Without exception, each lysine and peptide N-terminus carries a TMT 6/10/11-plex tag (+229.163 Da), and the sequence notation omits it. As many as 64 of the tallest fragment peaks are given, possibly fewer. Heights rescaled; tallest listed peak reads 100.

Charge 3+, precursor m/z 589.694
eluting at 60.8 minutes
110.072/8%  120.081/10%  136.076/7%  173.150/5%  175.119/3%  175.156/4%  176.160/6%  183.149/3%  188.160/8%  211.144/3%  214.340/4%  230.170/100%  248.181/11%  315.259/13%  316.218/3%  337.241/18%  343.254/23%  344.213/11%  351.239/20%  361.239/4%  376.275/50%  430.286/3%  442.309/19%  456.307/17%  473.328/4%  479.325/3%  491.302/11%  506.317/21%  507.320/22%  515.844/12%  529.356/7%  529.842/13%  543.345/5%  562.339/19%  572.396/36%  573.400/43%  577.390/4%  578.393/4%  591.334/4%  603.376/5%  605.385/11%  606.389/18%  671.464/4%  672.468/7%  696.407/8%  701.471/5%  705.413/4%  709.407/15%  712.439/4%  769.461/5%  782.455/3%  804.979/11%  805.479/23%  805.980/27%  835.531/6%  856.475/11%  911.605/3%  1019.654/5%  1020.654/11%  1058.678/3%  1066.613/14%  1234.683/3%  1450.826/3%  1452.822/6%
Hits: {"NKPLFFADK": "confident, 99%"}
Mods: only the fixed ones | Molecular formula: C76[13C]12H138N15[15N]3O19 | Theoretical neutral mass: 1766.0699 Da | Backbone bonds with an ion: 7 of 8 | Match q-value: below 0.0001 | From protein: Annexin (ANXA6, F6W787) | Location: 593-601 | Taxon: Equus caballus
Peak identities:
120.08	Imm-F
230.17	cleaved tag
316.22	a1
344.21	b1
351.24	b2 2+
376.28	y1
456.31	b4 2+
491.30	y2
529.84	b5 2+
562.34	y3
603.38	b6 2+
696.41	b8 2+
701.47	b2
709.41	y4
712.44	y8 2+
856.48	y5
911.61	b4
1058.68	b5
1066.61	y7

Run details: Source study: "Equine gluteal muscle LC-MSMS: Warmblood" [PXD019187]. Sample: Equus caballus. Snap-frozen gluteal muscle in RIPA buffer; FASP trypsin digest; C18 desalting; TMT10 labelling, pooled; OFFGEL fractionation into 12 fractions; EASY-nLC 1200 C18 nano-LC; Q Exactive HF-X, top 20 HCD. Recorded for this sample: strain: Warmblood; material: gluteus medius muscle; mixed groups: myofibrillar myopathy and control horses in one TMT10 set; extract: RIPA buffer protein extract, tryptic peptides. Enzyme used for proteolysis: trypsin.